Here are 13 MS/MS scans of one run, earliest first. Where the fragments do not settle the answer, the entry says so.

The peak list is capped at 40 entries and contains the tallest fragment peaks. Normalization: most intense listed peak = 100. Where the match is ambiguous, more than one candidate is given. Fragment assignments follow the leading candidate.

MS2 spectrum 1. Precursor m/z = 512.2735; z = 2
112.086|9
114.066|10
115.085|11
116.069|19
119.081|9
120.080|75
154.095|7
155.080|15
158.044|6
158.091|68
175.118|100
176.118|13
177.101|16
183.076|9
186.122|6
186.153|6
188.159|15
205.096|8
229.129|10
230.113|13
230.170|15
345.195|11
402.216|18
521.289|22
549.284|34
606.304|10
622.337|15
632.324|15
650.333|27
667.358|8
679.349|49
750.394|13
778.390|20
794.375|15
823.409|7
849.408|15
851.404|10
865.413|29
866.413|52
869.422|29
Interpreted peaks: 175.12 is y1 +R, 679.35 is y6, 345.20 is b1 +[TMT6plex]-D, 402.22 is b2 +G, 549.28 is b3 +F, 650.33 is b4 +T, 778.39 is b5 +Q, 158.09 is y1-NH3, 229.13 is y2-NH3, 632.32 is b4-H2O, 521.29 is a3, 622.34 is a4, 750.39 is a5, 177.10 is internal GF-CO, 205.10 is internal GF, 230.11 is internal TQ, 112.09 is imm(R-NH3), 120.08 is imm(F), 230.17 is cleaved tag
Peptide: [TMT6plex]-DGFTQAR 0.80; else none of these 0.20

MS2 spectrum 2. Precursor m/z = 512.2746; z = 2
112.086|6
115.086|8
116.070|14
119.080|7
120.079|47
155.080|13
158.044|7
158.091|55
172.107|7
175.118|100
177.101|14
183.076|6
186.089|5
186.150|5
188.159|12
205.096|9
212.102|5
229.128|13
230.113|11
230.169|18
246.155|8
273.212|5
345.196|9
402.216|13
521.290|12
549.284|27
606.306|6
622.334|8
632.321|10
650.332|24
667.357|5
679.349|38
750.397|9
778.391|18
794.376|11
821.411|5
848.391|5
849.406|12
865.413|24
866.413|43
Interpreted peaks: 175.12 is y1 +R, 246.16 is y2 +A, 622.33 is y5 +FTQ, 679.35 is y6 +G, 345.20 is b1 +[TMT6plex]-D, 402.22 is b2 +G, 549.28 is b3 +F, 650.33 is b4 +T, 778.39 is b5 +Q, 158.09 is y1-NH3, 229.13 is y2-NH3, 632.32 is b4-H2O, 521.29 is a3, 750.40 is a5, 177.10 is internal GF-CO, 205.10 is internal GF, 212.10 is internal TQ-H2O, 230.11 is internal TQ, 112.09 is imm(R-NH3), 120.08 is imm(F), 230.17 is cleaved tag
Peptide: [TMT6plex]-DGFTQAR 0.85; else none of these 0.15
Formula: C41[13C]4H71N12[15N]O14
Calculated mass: 1022.5348 Da
Error: -0.1 ppm
Explained intensity: 69%

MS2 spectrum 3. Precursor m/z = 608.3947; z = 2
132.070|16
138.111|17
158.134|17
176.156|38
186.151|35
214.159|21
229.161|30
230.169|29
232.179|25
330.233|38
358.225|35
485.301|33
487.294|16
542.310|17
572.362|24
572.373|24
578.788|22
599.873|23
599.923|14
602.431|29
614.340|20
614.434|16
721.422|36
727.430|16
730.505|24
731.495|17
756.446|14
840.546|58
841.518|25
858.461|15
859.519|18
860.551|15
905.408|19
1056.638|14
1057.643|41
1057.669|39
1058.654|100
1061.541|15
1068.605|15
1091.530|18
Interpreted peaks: none
Peptide: unassigned

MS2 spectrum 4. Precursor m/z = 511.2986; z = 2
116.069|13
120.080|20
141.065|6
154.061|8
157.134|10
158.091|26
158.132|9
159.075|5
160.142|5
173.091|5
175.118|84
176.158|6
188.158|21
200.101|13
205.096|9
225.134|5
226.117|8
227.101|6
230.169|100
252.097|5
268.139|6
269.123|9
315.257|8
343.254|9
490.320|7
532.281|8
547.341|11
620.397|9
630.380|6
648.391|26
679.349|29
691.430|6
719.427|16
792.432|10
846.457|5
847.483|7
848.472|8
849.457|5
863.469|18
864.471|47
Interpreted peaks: 175.12 is y1 +R, 532.28 is y5, 679.35 is y6 +F, 343.25 is b1 +[TMT6plex]-I, 490.32 is b2 +F, 547.34 is b3 +G, 648.39 is b4 +T, 719.43 is b5 +A, 847.48 is b6 +Q, 158.09 is y1-NH3, 630.38 is b4-H2O, 315.26 is a1, 620.40 is a4, 691.43 is a5, 141.07 is internal GT-H2O, 159.08 is internal GT, 173.09 is internal TA, 200.10 is internal AQ, 205.10 is internal FG, 120.08 is imm(F), 230.17 is cleaved tag
Peptide: [TMT6plex]-IFGTAQR 0.90
Formula: C43[13C]4H77N12[15N]O12
Calculated mass: 1020.5919 Da
Error: -9.1 ppm
Explained intensity: 67%

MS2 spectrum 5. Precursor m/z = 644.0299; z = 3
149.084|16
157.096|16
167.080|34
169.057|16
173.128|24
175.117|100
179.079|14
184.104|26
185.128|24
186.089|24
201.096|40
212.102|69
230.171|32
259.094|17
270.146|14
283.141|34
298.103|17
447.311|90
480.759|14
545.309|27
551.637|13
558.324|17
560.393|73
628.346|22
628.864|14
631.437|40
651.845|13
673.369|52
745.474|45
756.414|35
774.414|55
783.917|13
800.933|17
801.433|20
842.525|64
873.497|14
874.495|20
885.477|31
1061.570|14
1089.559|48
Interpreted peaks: 447.31 is y2 +AK[TMT6plex], 560.39 is y3 +I, 631.44 is y4 +A, 745.47 is y5 +N, 842.53 is y6 +P, 801.43 is y14++, 283.14 is internal PNA
Peptide: [TMT6plex]-VTNGATVSEPNAIAK[TMT6plex] 0.55; else none of these 0.45

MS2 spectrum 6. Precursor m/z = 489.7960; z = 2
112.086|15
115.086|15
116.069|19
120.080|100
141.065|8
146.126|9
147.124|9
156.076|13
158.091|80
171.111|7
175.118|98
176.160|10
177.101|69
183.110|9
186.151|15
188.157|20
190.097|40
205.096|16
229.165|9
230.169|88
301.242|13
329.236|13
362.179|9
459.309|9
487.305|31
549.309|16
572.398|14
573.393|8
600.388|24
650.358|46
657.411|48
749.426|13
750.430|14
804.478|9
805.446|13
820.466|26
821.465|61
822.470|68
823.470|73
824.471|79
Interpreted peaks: 175.12 is y1 +R, 549.31 is y5, 650.36 is y6 +T, 329.24 is b1 +[TMT6plex]-V, 487.31 is b3 +TG, 600.39 is b4 +L, 657.41 is b5 +G, 804.48 is b6 +F, 158.09 is y1-NH3, 362.18 is y3-NH3, 301.24 is a1, 459.31 is a3, 572.40 is a4, 171.11 is internal GL, 177.10 is internal GF-CO, 205.10 is internal GF, 112.09 is imm(R-NH3), 120.08 is imm(F), 230.17 is cleaved tag
Peptide: [TMT6plex]-VTGLGFR 0.95
Formula: C42[13C]4H76N11[15N]O11
Calculated mass: 977.5861 Da
Error: -8.8 ppm
Explained intensity: 57%

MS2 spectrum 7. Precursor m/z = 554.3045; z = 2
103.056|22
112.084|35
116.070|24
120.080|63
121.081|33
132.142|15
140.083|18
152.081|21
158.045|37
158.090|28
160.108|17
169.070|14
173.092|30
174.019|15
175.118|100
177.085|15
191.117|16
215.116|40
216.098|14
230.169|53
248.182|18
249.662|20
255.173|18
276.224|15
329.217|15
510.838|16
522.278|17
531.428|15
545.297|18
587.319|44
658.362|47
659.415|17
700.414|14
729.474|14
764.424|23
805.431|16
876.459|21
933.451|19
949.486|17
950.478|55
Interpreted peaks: 175.12 is y1 +R, 587.32 is b3 +[TMT6plex]-DLE, 658.36 is b4 +A, 805.43 is b5 +F, 876.46 is b6 +A, 158.09 is y1-NH3, 545.30 is prec-H2O++, 120.08 is imm(F), 230.17 is cleaved tag
Peptide: [TMT6plex]-DLEAFAGR 0.65; else none of these 0.35

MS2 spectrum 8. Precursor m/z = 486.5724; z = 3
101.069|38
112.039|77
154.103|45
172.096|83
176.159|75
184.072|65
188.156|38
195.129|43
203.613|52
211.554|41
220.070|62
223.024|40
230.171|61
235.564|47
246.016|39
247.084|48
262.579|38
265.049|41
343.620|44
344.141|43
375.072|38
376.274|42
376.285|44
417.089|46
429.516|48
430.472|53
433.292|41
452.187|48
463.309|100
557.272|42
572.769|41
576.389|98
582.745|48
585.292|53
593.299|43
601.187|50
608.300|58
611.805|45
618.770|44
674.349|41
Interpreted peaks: none
Peptide: unassigned

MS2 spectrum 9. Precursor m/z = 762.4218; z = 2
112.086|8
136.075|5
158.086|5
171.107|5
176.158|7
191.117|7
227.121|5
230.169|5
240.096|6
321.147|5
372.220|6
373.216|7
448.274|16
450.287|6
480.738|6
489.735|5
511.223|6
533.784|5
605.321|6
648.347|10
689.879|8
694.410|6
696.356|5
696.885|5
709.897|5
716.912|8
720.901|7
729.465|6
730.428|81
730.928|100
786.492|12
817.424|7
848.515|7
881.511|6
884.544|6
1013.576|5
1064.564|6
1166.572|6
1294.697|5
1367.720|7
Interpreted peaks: 729.47 is y7, 448.27 is b2 +[TMT6plex]-FA, 648.35 is b4 +EA, 1064.56 is b8, 372.22 is y3-NH3, 730.43 is prec-CH4SO++, 112.09 is imm(R-NH3), 230.17 is cleaved tag, 730.93 is prec-CH4SO++ 13C
Peptide: [TMT6plex]-FAEAM[Oxidation]LGVATIR 0.65; else none of these 0.35

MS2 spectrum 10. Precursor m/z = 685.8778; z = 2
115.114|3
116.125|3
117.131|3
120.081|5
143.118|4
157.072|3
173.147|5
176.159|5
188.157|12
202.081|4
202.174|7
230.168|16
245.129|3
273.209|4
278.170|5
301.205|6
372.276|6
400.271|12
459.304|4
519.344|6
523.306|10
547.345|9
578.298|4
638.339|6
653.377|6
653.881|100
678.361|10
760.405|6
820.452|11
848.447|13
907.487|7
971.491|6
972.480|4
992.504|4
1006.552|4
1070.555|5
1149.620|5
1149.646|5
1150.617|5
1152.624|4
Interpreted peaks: 523.31 is y2 +M[Oxidation]K[TMT6plex], 638.34 is y3 +D, 971.49 is y5 +FW, 1070.56 is y6 +V, 301.21 is b1 +[TMT6plex]-A, 400.27 is b2 +V, 547.35 is b3 +F, 848.45 is b5 +WD, 907.49 is y5-CH4SO, 1006.55 is y6-CH4SO, 273.21 is a1, 372.28 is a2, 519.34 is a3, 820.45 is a5, 653.88 is prec-CH4SO++, 120.08 is imm(F), 230.17 is cleaved tag
Peptide: [TMT6plex]-AVFWDM[Oxidation]K[TMT6plex] 0.65; else none of these 0.35

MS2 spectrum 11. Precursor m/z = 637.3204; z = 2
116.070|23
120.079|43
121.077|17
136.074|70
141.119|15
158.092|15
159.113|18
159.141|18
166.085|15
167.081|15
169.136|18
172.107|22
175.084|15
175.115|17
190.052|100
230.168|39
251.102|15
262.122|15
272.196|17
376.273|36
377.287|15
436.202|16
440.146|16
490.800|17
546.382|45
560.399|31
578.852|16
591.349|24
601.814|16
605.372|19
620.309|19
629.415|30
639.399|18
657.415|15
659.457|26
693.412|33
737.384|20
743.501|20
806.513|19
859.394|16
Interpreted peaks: 376.27 is y1 +K[TMT6plex], 546.38 is y3 +GI, 693.41 is y4 +M[Oxidation], 190.05 is b1 +[Acetyl]-M[Oxidation], 629.42 is y4-CH4SO, 440.15 is a3, 136.07 is imm(Y), 230.17 is cleaved tag
Peptide: [Acetyl]-M[Oxidation]DYLM[Oxidation]GIK[TMT6plex] 0.80; else none of these 0.20

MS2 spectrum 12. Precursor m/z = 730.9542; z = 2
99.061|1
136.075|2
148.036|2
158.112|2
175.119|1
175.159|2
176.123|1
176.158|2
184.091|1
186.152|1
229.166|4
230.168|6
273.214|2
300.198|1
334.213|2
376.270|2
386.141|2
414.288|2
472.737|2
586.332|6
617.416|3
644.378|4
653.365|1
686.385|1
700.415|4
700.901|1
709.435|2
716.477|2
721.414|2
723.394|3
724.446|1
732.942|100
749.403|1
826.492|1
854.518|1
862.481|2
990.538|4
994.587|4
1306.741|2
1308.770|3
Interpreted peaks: 376.27 is y1 +K[TMT6plex], 617.42 is y4 +AAV, 644.38 is b4, 826.49 is b6-H2O
Peptide: [TMT6plex]-SDLVSLAAVK[TMT6plex] 0.40; else none of these 0.60

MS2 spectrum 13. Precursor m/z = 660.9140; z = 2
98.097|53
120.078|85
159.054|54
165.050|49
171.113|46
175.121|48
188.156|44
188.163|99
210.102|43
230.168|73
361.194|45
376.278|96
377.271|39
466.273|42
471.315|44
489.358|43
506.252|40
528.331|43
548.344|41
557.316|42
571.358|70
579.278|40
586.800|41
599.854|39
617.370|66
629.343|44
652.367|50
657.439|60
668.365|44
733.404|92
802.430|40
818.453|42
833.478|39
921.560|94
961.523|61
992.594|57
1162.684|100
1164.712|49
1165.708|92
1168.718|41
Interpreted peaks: 376.28 is y1 +K[TMT6plex], 489.36 is y2 +L, 921.56 is y6, 992.59 is y7 +A, 733.40 is b5, 120.08 is imm(F), 230.17 is cleaved tag
Peptide: [TMT6plex]-VAFGEVLK[TMT6plex] 0.75; else none of these 0.25

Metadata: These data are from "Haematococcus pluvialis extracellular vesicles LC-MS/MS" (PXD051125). The study profiles the proteins of extracellular vesicles isolated from the culture medium of the microalga Haematococcus pluvialis at three growth stages (green vegetative motile, green nonmotile, red nonmotile cyst), grown under high light and sodium acetate stress. Two biological replicates per stage were TMT-labelled, pooled, and fractionated by HPLC before LC-MS/MS. Conditions of this sample: organism: Haematococcus pluvialis; material: extracellular vesicles from culture medium; treatment: high light (350 µmol/m2/s) and sodium acetate (45 mM) stress; extract: exosome protein extraction kit, tryptic peptides; method: TMT labelling, HPLC fractionation, LC-MS/MS. Digested with trypsin.